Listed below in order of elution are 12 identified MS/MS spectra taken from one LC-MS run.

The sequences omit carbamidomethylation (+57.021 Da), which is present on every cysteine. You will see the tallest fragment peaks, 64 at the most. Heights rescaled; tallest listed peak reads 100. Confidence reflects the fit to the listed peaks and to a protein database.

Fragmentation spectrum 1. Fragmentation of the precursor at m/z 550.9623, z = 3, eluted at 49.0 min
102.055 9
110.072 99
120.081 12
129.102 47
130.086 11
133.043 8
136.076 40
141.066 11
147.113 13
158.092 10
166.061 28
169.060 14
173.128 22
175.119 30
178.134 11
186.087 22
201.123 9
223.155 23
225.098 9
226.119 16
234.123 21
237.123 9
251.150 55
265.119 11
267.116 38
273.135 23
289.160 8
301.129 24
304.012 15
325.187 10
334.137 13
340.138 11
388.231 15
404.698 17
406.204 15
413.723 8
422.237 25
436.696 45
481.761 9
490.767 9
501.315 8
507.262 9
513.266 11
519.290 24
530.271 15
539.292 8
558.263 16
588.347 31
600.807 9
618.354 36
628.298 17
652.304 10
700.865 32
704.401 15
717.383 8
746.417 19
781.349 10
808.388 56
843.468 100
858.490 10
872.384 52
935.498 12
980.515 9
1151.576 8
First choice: LHSIGYHPQVISSGR, probability 99%
Ions assigned:
  175.119 y1
  406.204 y4
  519.290 y5
  618.354 y6
  746.417 y7
  843.468 y8
  422.237 y8²⁺
  490.767 y9²⁺
  600.807 y11²⁺
  700.865 y13²⁺
  513.266 y14³⁺
  251.150 b2
  158.092 y1-NH3
  413.723 y8-NH3²⁺
  481.761 y9-H2O²⁺
  223.155 a2
  173.128 int(SI-CO)
  201.123 int(SI)
  225.098 int(HS)
  226.119 int(PQ)
  273.135 int(YH-CO)
  301.129 int(YH)
  325.187 int(PQV)
  110.072 imm. H
  136.076 imm. Y

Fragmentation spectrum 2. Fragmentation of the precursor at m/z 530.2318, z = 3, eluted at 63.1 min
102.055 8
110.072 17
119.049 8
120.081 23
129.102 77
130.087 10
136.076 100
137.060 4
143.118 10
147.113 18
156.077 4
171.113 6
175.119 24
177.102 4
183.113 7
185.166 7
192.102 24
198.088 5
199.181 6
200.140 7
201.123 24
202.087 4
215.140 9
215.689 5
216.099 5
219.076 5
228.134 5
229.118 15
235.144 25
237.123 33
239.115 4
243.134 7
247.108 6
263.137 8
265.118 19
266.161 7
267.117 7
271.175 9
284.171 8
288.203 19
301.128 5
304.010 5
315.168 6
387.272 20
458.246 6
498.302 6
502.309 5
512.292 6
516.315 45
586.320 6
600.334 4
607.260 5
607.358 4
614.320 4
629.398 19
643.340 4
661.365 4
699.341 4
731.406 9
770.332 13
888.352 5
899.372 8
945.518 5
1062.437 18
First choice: YTYVYEYCYHK, probability 99%
Ions assigned:
  147.113 y1
  284.171 y2
  607.260 y4
  770.332 y5
  899.372 y6
  1062.437 y7
  265.118 b2
  129.102 y1-H2O
  130.087 y1-NH3
  266.161 y2-H2O
  247.108 b2-H2O
  237.123 a2
  102.055 imm. E
  110.072 imm. H
  136.076 imm. Y

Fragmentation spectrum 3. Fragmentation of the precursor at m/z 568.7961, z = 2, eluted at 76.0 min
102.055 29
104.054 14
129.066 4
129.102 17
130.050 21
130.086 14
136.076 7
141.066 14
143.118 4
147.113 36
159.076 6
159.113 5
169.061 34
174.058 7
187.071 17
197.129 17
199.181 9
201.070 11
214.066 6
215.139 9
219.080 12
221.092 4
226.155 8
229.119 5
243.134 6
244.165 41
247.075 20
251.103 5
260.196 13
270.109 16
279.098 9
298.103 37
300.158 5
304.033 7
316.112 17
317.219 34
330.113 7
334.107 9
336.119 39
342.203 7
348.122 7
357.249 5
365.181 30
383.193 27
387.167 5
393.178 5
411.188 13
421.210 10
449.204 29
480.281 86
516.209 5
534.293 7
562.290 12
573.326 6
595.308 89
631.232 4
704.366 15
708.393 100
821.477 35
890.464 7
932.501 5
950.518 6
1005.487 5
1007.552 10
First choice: EGEIIDYGIK, probability 99%
Ions assigned:
  147.113 y1
  260.196 y2
  317.219 y3
  480.281 y4
  595.308 y5
  708.393 y6
  821.477 y7
  950.518 y8
  187.071 b2
  316.112 b3
  129.102 y1-H2O
  130.086 y1-NH3
  932.501 y8-H2O
  169.061 b2-H2O
  298.103 b3-H2O
  411.188 b4-H2O
  102.055 a1
  159.076 a2
  215.139 int(EI-CO)
  221.092 int(YG)
  229.119 int(ID)
  243.134 int(EI)
  251.103 int(DY-CO)
  279.098 int(DY)
  300.158 int(GEI)
  336.119 int(DYG)
  342.203 int(IID)
  449.204 int(IDYG)
  136.076 imm. Y
Apparently also in the isolation window: MDSVMSEIPK/2 at m/z 568.77, with y2 244.165, b2 247.075, b3 334.107, y3 357.249, y5 573.326, y6 704.366, y8 890.464, y9 1005.487

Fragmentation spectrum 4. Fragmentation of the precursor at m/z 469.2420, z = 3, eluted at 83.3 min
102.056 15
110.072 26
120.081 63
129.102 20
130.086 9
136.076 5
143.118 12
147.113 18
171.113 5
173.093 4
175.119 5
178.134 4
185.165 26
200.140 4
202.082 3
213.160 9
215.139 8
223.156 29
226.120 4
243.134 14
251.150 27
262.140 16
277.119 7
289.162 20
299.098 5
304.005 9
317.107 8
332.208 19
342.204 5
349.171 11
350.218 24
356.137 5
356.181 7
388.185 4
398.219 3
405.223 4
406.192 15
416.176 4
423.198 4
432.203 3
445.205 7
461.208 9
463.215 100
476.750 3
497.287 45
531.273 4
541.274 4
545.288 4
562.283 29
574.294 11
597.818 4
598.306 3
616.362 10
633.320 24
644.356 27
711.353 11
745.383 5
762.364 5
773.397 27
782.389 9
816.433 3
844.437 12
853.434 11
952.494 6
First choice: HIVFFEAVGGSDK, probability 99%
Ions assigned:
  147.113 y1
  262.140 y2
  349.171 y3
  406.192 y4
  463.215 y5
  562.283 y6
  633.320 y7
  762.364 y8
  251.150 b2
  350.218 b3
  497.287 b4
  644.356 b5
  773.397 b6
  844.437 b7
  129.102 y1-H2O
  130.086 y1-NH3
  388.185 y4-H2O
  445.205 y5-H2O
  332.208 b3-H2O
  223.156 a2
  616.362 a5
  143.118 int(AV-CO)
  171.113 int(AV)
  185.165 int(IV-CO)
  202.082 int(GGS)
  213.160 int(IV)
  277.119 int(FE)
  317.107 int(GGSD)
  102.056 imm. E
  110.072 imm. H
  120.081 imm. F

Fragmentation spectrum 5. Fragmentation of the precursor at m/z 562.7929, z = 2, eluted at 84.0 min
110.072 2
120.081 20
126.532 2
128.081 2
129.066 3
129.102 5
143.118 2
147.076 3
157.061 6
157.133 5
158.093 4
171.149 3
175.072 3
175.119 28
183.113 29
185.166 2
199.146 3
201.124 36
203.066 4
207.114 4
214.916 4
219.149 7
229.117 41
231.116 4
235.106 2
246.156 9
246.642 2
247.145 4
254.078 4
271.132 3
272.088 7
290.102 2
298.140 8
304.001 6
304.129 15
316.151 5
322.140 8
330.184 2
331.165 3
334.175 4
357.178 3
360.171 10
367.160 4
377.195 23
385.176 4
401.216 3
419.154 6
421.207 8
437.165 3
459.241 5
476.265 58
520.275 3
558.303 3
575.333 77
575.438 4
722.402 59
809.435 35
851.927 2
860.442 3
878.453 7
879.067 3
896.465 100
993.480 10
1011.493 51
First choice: LDSSFVVMAR, probability 99%
Ions assigned:
  175.119 y1
  246.156 y2
  377.195 y3
  476.265 y4
  575.333 y5
  722.402 y6
  809.435 y7
  896.465 y8
  1011.493 y9
  229.117 b2
  316.151 b3
  158.093 y1-NH3
  360.171 y3-NH3
  459.241 y4-NH3
  558.303 y5-NH3
  878.453 y8-H2O
  993.480 y9-H2O
  298.140 b3-H2O
  385.176 b4-H2O
  201.124 a2
  147.076 int(SS-CO)
  157.061 int(SS-H2O)
  171.149 int(VV-CO)
  175.072 int(SS)
  199.146 int(VV)
  203.066 int(DS)
  207.114 int(SF-CO)
  219.149 int(FV-CO)
  231.116 int(VM)
  235.106 int(SF)
  247.145 int(FV)
  304.129 int(SSF-H2O)
  322.140 int(SSF)
  330.184 int(VVM)
  334.175 int(SFV)
  421.207 int(SSFV)
  437.165 int(DSSF)
  120.081 imm. F

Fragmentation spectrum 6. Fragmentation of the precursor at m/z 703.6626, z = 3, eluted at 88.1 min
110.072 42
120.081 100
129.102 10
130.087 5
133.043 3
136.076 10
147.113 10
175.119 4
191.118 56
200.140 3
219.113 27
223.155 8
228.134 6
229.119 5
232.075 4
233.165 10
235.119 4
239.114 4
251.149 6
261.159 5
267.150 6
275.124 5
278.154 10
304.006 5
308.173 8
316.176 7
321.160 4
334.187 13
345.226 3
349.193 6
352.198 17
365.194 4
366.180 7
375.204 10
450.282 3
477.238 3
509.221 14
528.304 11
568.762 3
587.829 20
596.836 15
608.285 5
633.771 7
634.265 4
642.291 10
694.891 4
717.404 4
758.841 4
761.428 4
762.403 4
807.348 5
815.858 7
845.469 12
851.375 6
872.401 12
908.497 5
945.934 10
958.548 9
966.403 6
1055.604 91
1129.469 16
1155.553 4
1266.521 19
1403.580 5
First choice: AFFLNIHHYDNEVCAMK, probability 99%
Ions assigned:
  147.113 y1
  278.154 y2
  349.193 y3
  509.221 y4
  608.285 y5
  851.375 y7
  966.403 y8
  1129.469 y9
  1266.521 y10
  633.771 y10²⁺
  1403.580 y11
  758.841 y12²⁺
  815.858 y13²⁺
  872.401 y14²⁺
  945.934 y15²⁺
  219.113 b2
  366.180 b3
  129.102 y1-H2O
  130.087 y1-NH3
  807.348 y13-NH3²⁺
  191.118 a2
  200.140 int(LN-CO)
  223.155 int(IH-CO)
  228.134 int(LN)
  229.119 int(EV)
  232.075 int(CA)
  233.165 int(FL-CO)
  251.149 int(IH)
  261.159 int(FL)
  275.124 int(HH)
  365.194 int(NIH)
  375.204 int(FLN)
  110.072 imm. H
  120.081 imm. F
  133.043 imm. C(cam)
  136.076 imm. Y
Apparently also in the isolation window: LTHPLQQMLGLR/2 at m/z 703.90, with y1 175.119, y3 345.226, b3 352.198, y6 717.404, y7 845.469, y8 958.548, y9 1055.604

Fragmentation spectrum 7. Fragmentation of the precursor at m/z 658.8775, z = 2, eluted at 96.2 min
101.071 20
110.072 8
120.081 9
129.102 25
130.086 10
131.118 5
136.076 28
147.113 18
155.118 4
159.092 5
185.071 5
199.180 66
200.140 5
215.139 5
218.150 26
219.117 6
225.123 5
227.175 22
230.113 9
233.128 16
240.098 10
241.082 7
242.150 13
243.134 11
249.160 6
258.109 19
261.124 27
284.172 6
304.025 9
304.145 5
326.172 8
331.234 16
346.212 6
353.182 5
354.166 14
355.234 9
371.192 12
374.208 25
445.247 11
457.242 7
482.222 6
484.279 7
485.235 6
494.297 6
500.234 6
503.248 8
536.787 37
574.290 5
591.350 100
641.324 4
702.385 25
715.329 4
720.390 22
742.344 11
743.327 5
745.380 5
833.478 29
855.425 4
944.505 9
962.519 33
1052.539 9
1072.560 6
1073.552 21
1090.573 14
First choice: LLQEIEPYIAK, probability 99%
Ions assigned:
  147.113 y1
  218.150 y2
  331.234 y3
  494.297 y4
  591.350 y5
  720.390 y6
  833.478 y7
  962.519 y8
  1090.573 y9
  227.175 b2
  355.234 b3
  484.279 b4
  129.102 y1-H2O
  130.086 y1-NH3
  200.140 y2-H2O
  702.385 y6-H2O
  944.505 y8-H2O
  1072.560 y9-H2O
  1073.552 y9-NH3
  536.787 y9-H2O²⁺
  199.180 a2
  215.139 int(EI-CO)
  225.123 int(EI-H2O)
  230.113 int(QE-CO)
  233.128 int(PY-CO)
  240.098 int(QE-H2O)
  242.150 int(LQ)
  243.134 int(EI)
  258.109 int(QE)
  261.124 int(PY)
  353.182 int(LQE-H2O)
  371.192 int(LQE)
  374.208 int(PYI)
  445.247 int(PYIA)
  500.234 int(QEIE)
  503.248 int(IEPY)
  101.071 imm. Q
  136.076 imm. Y

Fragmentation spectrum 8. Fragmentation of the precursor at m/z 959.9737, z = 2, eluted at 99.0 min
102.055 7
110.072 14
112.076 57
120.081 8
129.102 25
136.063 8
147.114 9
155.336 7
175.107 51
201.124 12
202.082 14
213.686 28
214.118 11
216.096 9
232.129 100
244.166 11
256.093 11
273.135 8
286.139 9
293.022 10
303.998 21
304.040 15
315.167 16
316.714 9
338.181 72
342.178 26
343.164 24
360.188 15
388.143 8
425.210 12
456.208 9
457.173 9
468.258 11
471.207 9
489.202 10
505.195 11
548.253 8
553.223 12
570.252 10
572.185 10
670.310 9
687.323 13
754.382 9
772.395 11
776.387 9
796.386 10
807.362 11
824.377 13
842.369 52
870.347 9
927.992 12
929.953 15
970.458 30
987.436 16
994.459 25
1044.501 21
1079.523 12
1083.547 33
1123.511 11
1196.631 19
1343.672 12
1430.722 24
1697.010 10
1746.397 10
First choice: GGGGM[Oxidation]LSFILKPEYDYR, probability 90%
Ions assigned:
  338.181 y2
  842.369 y6
  970.458 y7
  1083.547 y8
  1196.631 y9
  1430.722 y11
  425.210 b6-CH4SO
  471.207 b6-H2O
  772.395 b9-CH4SO
  505.195 int(PEYD)
  102.055 imm. E
  120.081 imm. F

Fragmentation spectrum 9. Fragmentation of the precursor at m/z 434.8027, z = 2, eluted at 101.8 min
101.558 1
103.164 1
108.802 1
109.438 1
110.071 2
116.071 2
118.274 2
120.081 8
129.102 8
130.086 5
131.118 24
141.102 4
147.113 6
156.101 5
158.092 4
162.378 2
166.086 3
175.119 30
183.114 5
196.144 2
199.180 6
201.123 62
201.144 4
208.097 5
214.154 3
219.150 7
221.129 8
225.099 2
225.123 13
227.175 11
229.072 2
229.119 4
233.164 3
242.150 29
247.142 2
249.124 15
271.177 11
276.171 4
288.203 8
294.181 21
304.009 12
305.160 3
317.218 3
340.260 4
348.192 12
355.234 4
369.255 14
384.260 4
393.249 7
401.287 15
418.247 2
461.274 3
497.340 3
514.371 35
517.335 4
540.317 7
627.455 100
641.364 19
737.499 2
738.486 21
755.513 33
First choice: IQLLILR, probability 99%
Ions assigned:
  175.119 y1
  288.203 y2
  401.287 y3
  514.371 y4
  627.455 y5
  755.513 y6
  242.150 b2
  355.234 b3
  158.092 y1-NH3
  271.177 y2-NH3
  384.260 y3-NH3
  497.340 y4-NH3
  738.486 y6-NH3
  225.123 b2-NH3
  214.154 a2
  199.180 int(LL-CO)
  227.175 int(LL)
  340.260 int(LLI)

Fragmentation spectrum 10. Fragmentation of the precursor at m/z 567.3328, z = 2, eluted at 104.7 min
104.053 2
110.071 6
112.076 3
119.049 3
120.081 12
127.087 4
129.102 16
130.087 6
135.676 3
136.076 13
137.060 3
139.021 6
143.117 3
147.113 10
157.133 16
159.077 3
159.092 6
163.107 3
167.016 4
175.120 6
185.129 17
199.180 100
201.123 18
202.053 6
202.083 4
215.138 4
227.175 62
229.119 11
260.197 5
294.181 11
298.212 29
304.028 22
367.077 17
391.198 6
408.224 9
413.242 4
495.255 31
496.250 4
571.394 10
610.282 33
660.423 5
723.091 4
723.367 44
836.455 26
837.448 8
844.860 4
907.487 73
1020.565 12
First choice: ILALLDSNFK, probability 99%
Ions assigned:
  147.113 y1
  294.181 y2
  408.224 y3
  495.255 y4
  610.282 y5
  723.367 y6
  836.455 y7
  907.487 y8
  1020.565 y9
  227.175 b2
  298.212 b3
  129.102 y1-H2O
  130.087 y1-NH3
  391.198 y3-NH3
  199.180 a2
  157.133 int(LA-CO)
  185.129 int(LA)
  201.123 int(LD-CO)
  202.083 int(SN)
  229.119 int(LD)
  413.242 int(ALLD)
  120.081 imm. F

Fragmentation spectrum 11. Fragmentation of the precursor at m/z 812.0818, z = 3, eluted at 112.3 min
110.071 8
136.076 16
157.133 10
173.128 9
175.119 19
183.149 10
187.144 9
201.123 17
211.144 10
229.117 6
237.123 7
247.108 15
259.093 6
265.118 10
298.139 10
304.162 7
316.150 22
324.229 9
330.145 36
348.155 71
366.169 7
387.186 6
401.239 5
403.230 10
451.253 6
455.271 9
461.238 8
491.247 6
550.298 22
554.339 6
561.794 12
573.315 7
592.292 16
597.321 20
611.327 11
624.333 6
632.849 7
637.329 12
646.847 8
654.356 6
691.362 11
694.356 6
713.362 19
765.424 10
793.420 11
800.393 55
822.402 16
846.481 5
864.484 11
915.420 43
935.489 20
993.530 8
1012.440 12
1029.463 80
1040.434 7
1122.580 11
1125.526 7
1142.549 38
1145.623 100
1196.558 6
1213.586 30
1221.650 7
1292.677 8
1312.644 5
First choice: LSDLAHKVEEVALNDSYFVER, probability 99%
Ions assigned:
  175.119 y1
  304.162 y2
  403.230 y3
  550.298 y4
  713.362 y5
  800.393 y6
  915.420 y7
  1029.463 y8
  1142.549 y9
  1213.586 y10
  1312.644 y11
  201.123 b2
  316.150 b3
  637.329 b6
  765.424 b7
  993.530 b9
  1122.580 b10
  561.794 b10²⁺
  1221.650 b11
  611.327 b11²⁺
  1292.677 b12
  646.847 b12²⁺
  1012.440 y8-NH3
  1125.526 y9-NH3
  1196.558 y10-NH3
  298.139 b3-H2O
  846.481 b8-H2O
  173.128 a2
  229.117 int(DL)
  259.093 int(EE)
  387.186 int(SDLA)
  110.071 imm. H
  136.076 imm. Y
Apparently also in the isolation window: YTTIPIIMVTTEGGK/2 at m/z 812.44, with b2 265.118, y5 491.247, y6 592.292, y7 691.362, y8 822.402, y9 935.489, y11 1145.623

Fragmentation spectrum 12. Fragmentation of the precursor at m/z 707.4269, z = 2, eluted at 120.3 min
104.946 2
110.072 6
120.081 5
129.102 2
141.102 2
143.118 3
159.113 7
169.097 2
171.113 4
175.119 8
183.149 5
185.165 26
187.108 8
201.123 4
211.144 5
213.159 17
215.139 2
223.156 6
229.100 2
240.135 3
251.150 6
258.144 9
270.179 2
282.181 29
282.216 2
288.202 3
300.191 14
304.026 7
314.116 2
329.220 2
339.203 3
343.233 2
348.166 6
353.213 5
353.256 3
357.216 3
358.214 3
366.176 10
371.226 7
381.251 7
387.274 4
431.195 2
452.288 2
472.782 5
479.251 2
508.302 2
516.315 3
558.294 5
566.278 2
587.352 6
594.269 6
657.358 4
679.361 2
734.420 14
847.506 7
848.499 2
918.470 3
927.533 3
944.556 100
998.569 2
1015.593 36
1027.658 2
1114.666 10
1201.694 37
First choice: VLSVAPLFAEVIR, probability 99%
Ions assigned:
  175.119 y1
  288.202 y2
  387.274 y3
  516.315 y4
  587.352 y5
  734.420 y6
  847.506 y7
  944.556 y8
  472.782 y8²⁺
  1015.593 y9
  508.302 y9²⁺
  1114.666 y10
  1201.694 y11
  213.159 b2
  300.191 b3
  927.533 y8-NH3
  998.569 y9-NH3
  282.181 b3-H2O
  381.251 b4-H2O
  452.288 b5-H2O
  185.165 a2
  141.102 int(AP-CO)
  143.118 int(VA-CO)
  159.113 int(SV-CO)
  169.097 int(AP)
  171.113 int(VA)
  183.149 int(PL-CO)
  187.108 int(SV)
  201.123 int(LS)
  211.144 int(PL)
  240.135 int(SVA-H2O)
  258.144 int(SVA)
  358.214 int(PLF)
  371.226 int(LSVA)
  558.294 int(PLFAE)
  657.358 int(PLFAEV)
  120.081 imm. F

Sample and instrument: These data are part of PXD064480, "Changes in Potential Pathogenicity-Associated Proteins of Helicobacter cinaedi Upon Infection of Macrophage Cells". Derived from Helicobacter cinaedi CCUG 18818 = ATCC BAA-847. Proteome of Helicobacter cinaedi strain BAA-847 was profiled under standard culture conditions and after 24 h infection of M1-type macrophages derived from donor blood, to find proteins linked to pathogenicity and foam cell formation. The sample: strain: ATCC BAA-847. Peptides were generated by digestion with trypsin. The instrument was Q Exactive HF.